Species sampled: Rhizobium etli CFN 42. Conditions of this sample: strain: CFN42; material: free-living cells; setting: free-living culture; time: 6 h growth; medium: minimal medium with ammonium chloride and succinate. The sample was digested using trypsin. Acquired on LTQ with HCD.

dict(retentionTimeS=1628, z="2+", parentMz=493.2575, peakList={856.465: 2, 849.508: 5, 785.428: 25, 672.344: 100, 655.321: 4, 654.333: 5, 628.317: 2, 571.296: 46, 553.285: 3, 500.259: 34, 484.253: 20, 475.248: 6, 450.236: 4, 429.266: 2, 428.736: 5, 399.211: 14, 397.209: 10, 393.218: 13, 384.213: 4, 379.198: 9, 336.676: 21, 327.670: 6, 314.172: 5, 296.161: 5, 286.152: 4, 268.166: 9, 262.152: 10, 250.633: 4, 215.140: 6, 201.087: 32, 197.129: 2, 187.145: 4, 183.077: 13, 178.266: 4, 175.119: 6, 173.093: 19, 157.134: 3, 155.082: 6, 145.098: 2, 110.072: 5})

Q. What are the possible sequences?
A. EAITATHSR (99%)

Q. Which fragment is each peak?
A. {"110.072": "imm H", "173.093": "a2", "175.119": "y1", "183.077": "b2-18", "187.145": "internal-IT-28", "197.129": "internal-IT-18", "201.087": "b2", "215.140": "internal-IT", "250.633": "y4(2+)", "262.152": "y2", "286.152": "y5(2+)", "296.161": "b3-18", "314.172": "b3", "327.670": "y6-18(2+)", "336.676": "y6(2+)", "384.213": "y7-18(2+)", "393.218": "y7(2+)", "397.209": "b4-18", "399.211": "y3", "428.736": "y8(2+)", "484.253": "p-18(2+)", "500.259": "y4", "553.285": "y5-18", "571.296": "y5", "654.333": "y6-18", "655.321": "y6-17", "672.344": "y6", "785.428": "y7", "856.465": "y8"}

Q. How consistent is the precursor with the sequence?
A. A theoretical m/z of 493.2567 puts the error at +1.6 ppm.

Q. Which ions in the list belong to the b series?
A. b2 and b3.

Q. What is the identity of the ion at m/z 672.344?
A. The peak at m/z 672.344 is assigned to y6, which represents the last 6 residues (TATHSR), charge 1+.